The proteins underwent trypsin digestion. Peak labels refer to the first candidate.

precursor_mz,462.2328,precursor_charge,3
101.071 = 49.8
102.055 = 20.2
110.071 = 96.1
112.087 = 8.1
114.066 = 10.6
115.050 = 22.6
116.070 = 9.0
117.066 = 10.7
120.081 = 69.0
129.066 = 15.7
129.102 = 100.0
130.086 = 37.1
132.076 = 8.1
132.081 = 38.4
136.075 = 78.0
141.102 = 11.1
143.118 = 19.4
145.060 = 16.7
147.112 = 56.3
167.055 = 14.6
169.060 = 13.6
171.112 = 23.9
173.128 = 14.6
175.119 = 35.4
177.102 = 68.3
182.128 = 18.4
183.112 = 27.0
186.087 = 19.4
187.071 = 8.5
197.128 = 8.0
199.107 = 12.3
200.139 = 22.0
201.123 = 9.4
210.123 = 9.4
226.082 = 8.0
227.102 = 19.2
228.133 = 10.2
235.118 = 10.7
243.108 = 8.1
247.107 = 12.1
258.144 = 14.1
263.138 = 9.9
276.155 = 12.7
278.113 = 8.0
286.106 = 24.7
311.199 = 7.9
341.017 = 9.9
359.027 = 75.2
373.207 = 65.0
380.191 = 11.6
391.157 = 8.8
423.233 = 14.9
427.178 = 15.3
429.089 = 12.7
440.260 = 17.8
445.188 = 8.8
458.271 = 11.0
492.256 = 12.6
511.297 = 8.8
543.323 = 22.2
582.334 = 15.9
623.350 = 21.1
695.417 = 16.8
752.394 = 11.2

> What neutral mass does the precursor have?
1383.677 Da, calculated as (m/z − 1.00728) × 3.

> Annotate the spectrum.
y1	147.112
y2	276.155
y3	373.207
y5	623.350
y6	752.394
b2	171.112
b3	228.133
y1-H2O	129.102
y1-NH3	130.086
y2-H2O	258.144
y4-H2O	492.256
b3-H2O	210.123
a2	143.118
a3	200.139
int. GGQ	243.108
int. ELH	380.191
imm(Q)	101.071
imm(E)	102.055
imm(H)	110.071
imm(Y)	136.075

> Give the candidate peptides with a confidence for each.
LGGQNYELHPEK, probability 0.99

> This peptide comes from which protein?
Cathepsin D (Ctsd, P24268), residues 337 to 348.

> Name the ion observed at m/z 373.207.
m/z 373.207 represents y3, namely the last 3 residues (PEK), charge 1+.

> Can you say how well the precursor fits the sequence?
The expected m/z is 462.2334, making the error -1.2 ppm.

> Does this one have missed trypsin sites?
Missed sites: 0.